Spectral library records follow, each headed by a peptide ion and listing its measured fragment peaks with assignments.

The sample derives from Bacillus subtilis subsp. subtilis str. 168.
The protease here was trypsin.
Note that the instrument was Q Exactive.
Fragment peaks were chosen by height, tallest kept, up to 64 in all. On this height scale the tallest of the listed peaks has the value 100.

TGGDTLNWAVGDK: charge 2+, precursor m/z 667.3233
mass 120.081 | intensity 10
mass 129.103 | intensity 26 | assignment y1-H2O
mass 130.087 | intensity 15 | assignment y1-NH3
mass 131.082 | intensity 20 | assignment a2
mass 136.076 | intensity 21
mass 147.113 | intensity 37 | assignment y1
mass 159.012 | intensity 20
mass 159.077 | intensity 57 | assignment b2
mass 169.134 | intensity 4
mass 171.077 | intensity 6
mass 175.119 | intensity 4
mass 182.866 | intensity 5
mass 185.094 | intensity 5
mass 185.165 | intensity 100
mass 187.145 | intensity 4 | assignment int(TL-CO)
mass 203.103 | intensity 8
mass 211.757 | intensity 4
mass 213.160 | intensity 24
mass 215.139 | intensity 14 | assignment int(TL)
mass 216.098 | intensity 20 | assignment b3
mass 217.081 | intensity 5 | assignment int(DT)
mass 230.079 | intensity 5 | assignment int(GGD)
mass 242.085 | intensity 13
mass 243.132 | intensity 8
mass 258.123 | intensity 5 | assignment int(WA)
mass 262.140 | intensity 6 | assignment y2
mass 265.881 | intensity 5
mass 283.147 | intensity 6
mass 299.139 | intensity 10
mass 304.878 | intensity 5
mass 319.162 | intensity 58 | assignment y3
mass 331.126 | intensity 24 | assignment b4
mass 359.026 | intensity 14
mass 389.244 | intensity 5
mass 391.197 | intensity 7
mass 418.228 | intensity 30 | assignment y4
mass 439.215 | intensity 5
mass 489.267 | intensity 29 | assignment y5
mass 499.251 | intensity 5
mass 543.360 | intensity 5
mass 675.349 | intensity 12 | assignment y6
mass 789.388 | intensity 42 | assignment y7
mass 902.474 | intensity 22 | assignment y8
mass 991.460 | intensity 14
mass 1003.516 | intensity 14 | assignment y9
mass 1015.323 | intensity 5
mass 1119.499 | intensity 7
mass 1120.488 | intensity 54
mass 1175.580 | intensity 10 | assignment y11
mass 1176.567 | intensity 7
mass 1232.582 | intensity 10 | assignment y12
Assignment confidence: 99%

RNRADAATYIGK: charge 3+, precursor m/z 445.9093
mass 102.055 | intensity 10
mass 103.055 | intensity 6
mass 110.072 | intensity 3
mass 120.081 | intensity 100
mass 129.103 | intensity 34 | assignment y1-H2O
mass 130.050 | intensity 8
mass 130.086 | intensity 20 | assignment y1-NH3
mass 136.076 | intensity 25 | assignment immonium Y
mass 141.102 | intensity 4
mass 147.113 | intensity 21 | assignment y1
mass 149.045 | intensity 5
mass 150.045 | intensity 2
mass 155.082 | intensity 2
mass 166.087 | intensity 3
mass 167.056 | intensity 14
mass 169.061 | intensity 9
mass 186.124 | intensity 12 | assignment y2-H2O
mass 187.071 | intensity 2
mass 187.108 | intensity 5 | assignment y2-NH3
mass 204.134 | intensity 29 | assignment y2
mass 207.134 | intensity 2
mass 211.755 | intensity 2
mass 211.778 | intensity 3
mass 225.043 | intensity 4
mass 231.114 | intensity 18
mass 258.654 | intensity 2
mass 270.079 | intensity 1
mass 270.109 | intensity 8
mass 277.119 | intensity 9
mass 298.102 | intensity 11
mass 317.218 | intensity 4 | assignment y3
mass 341.019 | intensity 2
mass 342.189 | intensity 2 | assignment int(NRA)
mass 342.682 | intensity 3 | assignment b6^2
mass 359.028 | intensity 76
mass 378.203 | intensity 2 | assignment b7^2
mass 399.167 | intensity 7
mass 413.262 | intensity 3
mass 414.729 | intensity 2
mass 415.677 | intensity 2
mass 419.719 | intensity 2 | assignment y8^2
mass 420.215 | intensity 3
mass 429.087 | intensity 3
mass 441.256 | intensity 11
mass 474.245 | intensity 3
mass 488.245 | intensity 1
mass 488.739 | intensity 1
mass 526.344 | intensity 3
mass 554.343 | intensity 10
mass 604.312 | intensity 1
mass 613.318 | intensity 18 | assignment b5
mass 617.296 | intensity 3
mass 681.285 | intensity 4
mass 812.413 | intensity 5
mass 856.438 | intensity 22 | assignment b8
mass 905.110 | intensity 1
mass 991.508 | intensity 30 | assignment a9
mass 1001.491 | intensity 7 | assignment b9-H2O
mass 1019.503 | intensity 44 | assignment b9
mass 1104.598 | intensity 9 | assignment a10
mass 1109.673 | intensity 1
mass 1132.589 | intensity 6 | assignment b10
mass 1189.603 | intensity 8 | assignment b11
mass 1335.714 | intensity 27 | assignment precursor
Assignment confidence: 99%

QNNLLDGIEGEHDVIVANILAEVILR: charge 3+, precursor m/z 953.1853
mass 101.072 | intensity 15 | assignment a1
mass 110.072 | intensity 12 | assignment immonium H
mass 157.134 | intensity 35 | assignment int(LA-CO)
mass 175.119 | intensity 25 | assignment y1
mass 181.061 | intensity 11
mass 185.129 | intensity 18 | assignment int(LA)
mass 198.088 | intensity 16
mass 200.140 | intensity 11
mass 208.072 | intensity 10
mass 225.099 | intensity 14 | assignment b2-H2O
mass 226.082 | intensity 31 | assignment b2-NH3
mass 243.109 | intensity 41 | assignment b2
mass 288.203 | intensity 9 | assignment y2
mass 323.098 | intensity 13
mass 339.141 | intensity 11 | assignment b3-H2O
mass 340.125 | intensity 100 | assignment b3-NH3
mass 357.152 | intensity 35 | assignment b3
mass 401.288 | intensity 12 | assignment y3
mass 408.190 | intensity 12
mass 425.215 | intensity 53
mass 452.226 | intensity 12 | assignment b4-H2O
mass 453.210 | intensity 59 | assignment b4-NH3
mass 470.237 | intensity 23 | assignment b4
mass 500.356 | intensity 21 | assignment y4
mass 521.273 | intensity 9
mass 566.296 | intensity 18 | assignment b5-NH3
mass 629.399 | intensity 21 | assignment y5
mass 680.335 | intensity 16 | assignment b6-H2O
mass 700.436 | intensity 62 | assignment y6
mass 738.317 | intensity 17
mass 813.521 | intensity 99 | assignment y7
mass 851.417 | intensity 9
mass 853.332 | intensity 10
mass 926.605 | intensity 27 | assignment y8
mass 950.461 | intensity 9
mass 966.427 | intensity 11
mass 1040.650 | intensity 65 | assignment y9
mass 1065.489 | intensity 24
mass 1072.528 | intensity 42
mass 1111.685 | intensity 93 | assignment y10
mass 1164.557 | intensity 12
mass 1178.573 | intensity 8
mass 1185.637 | intensity 11
mass 1194.671 | intensity 21 | assignment y22^2
mass 1210.755 | intensity 88 | assignment y11
mass 1323.839 | intensity 55 | assignment y12
mass 1400.605 | intensity 8
mass 1417.633 | intensity 62 | assignment b13-H2O
mass 1422.905 | intensity 21 | assignment y13
mass 1516.703 | intensity 56 | assignment b14-H2O
mass 1537.932 | intensity 20 | assignment y14
mass 1629.777 | intensity 33 | assignment b15-H2O
mass 1728.861 | intensity 10 | assignment b16-H2O
mass 1799.890 | intensity 9 | assignment b17-H2O
mass 1914.932 | intensity 9 | assignment b18-NH3
mass 1990.111 | intensity 12 | assignment y18
mass 2027.023 | intensity 8 | assignment b19-H2O
mass 2160.212 | intensity 49 | assignment y20
mass 2257.218 | intensity 12 | assignment y21-H2O
mass 2275.237 | intensity 47 | assignment y21
mass 2388.313 | intensity 45 | assignment y22
mass 2501.392 | intensity 16 | assignment y23
mass 2615.443 | intensity 21 | assignment y24
mass 2839.528 | intensity 13
Assignment confidence: 99%